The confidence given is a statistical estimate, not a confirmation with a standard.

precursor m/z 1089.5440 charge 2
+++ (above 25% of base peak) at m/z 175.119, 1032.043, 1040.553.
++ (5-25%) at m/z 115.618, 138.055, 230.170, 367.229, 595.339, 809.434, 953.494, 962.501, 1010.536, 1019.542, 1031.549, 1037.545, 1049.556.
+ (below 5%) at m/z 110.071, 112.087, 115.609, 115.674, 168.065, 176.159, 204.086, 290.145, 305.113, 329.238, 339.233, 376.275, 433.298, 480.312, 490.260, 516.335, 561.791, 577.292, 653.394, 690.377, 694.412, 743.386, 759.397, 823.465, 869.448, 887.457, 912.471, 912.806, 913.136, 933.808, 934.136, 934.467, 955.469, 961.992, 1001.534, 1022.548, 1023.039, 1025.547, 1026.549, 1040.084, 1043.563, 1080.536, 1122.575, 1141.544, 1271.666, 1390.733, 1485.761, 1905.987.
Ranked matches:
1. [+229.1629]-HLDVDLDRQS[+79.9663]LSSIDR	almost certain, 99%
Formula: C85[13C]4H150N26[15N]O34P; Theoretical neutral mass: 2177.0681 Da; Precursor error: +2.5 ppm; Bonds covered: 11 of 15; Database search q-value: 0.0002; Source protein: Brefeldin A-inhibited guanine nucleotide-exchange protein 2 (Arfgef2, A2A5R2); Protein positions: 1509-1524; Precursor neutral mass: 2177.073 Da; Order not shown by the fragments: L6-D7, R8-S10, S13-I14
Peak annotations:
175.119: y1+
290.145: y2+
490.260: y4+
577.292: y5+
690.377: y6+
1141.544: y9+
367.229: b1+
480.312: b2+
595.339: b3+
694.412: b4+
809.434: b5+
1037.545: b7+
759.397: y7-H3PO4+
887.457: y8-H3PO4+
1043.563: y9-H3PO4+
1271.666: y11-H3PO4+
1485.761: y13-H3PO4+
743.386: y13-H3PO4++
1019.542: b7-H2O+
1390.733: b10-H3PO4+
1905.987: b15-H3PO4+
953.494: b15-H3PO4++
339.233: a1+
1040.553: parent-H3PO4++
1080.536: parent-H2O++
110.071: H immonium
112.087: R-NH3 immonium
230.170: tag ion

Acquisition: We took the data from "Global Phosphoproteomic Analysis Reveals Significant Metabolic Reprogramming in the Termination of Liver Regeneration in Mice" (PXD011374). The biological source of the sample is Mus musculus. Sample details: material: liver; extract: phosphopeptides (IMAC enrichment). Proteins were subjected to digestion with trypsin. Instrument and fragmentation method: Q Exactive Plus, HCD.